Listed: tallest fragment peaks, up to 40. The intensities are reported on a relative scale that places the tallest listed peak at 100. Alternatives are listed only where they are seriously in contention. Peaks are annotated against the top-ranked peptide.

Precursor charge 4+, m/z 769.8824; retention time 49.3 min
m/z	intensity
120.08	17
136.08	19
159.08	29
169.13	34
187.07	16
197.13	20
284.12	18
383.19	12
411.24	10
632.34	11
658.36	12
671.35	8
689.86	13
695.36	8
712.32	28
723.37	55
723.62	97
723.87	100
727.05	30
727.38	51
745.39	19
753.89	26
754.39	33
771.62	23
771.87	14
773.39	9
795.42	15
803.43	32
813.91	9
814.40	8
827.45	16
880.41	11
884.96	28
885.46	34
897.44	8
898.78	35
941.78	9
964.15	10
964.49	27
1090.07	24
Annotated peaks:
1090.07  y(19)++
727.05  y(19)+++
898.78  y(24)+++
964.15  y(26)+++
723.37  y(26)++++
187.07  b(2)+
284.12  b(3)+
383.19  b(4)+
159.08  a(2)+
136.08  immonium Y
723.62  y(26)++++ isotope
723.87  y(26)++++ 2nd isotope
727.38  y(19)+++ isotope
964.49  y(26)+++ isotope
Proposed sequence: DAPVGEEEAPAKYVQDN[Deamidated]IQLHGQQVARI 15%; or DAPVGEEEAPAKYVQDNIQ[Deamidated]LHGQQVARI 10%; or DAPVGEEEAPAKYVQDNIQLHGQ[Deamidated]QVARI 10%; or DAPVGEEEAPAKYVQ[Deamidated]DNIQLHGQQVARI 10%
The site of the modification is ambiguous.

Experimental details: Sampled organism(s): Homo sapiens. Experimental condition: strain: Jurkat; extract: K-GG peptide immunoprecipitation; method: SILAC triple labelling (light/medium/heavy), basic reversed-phase fractionation; fraction: basic reversed-phase fraction 6. Fragmentation | HCD.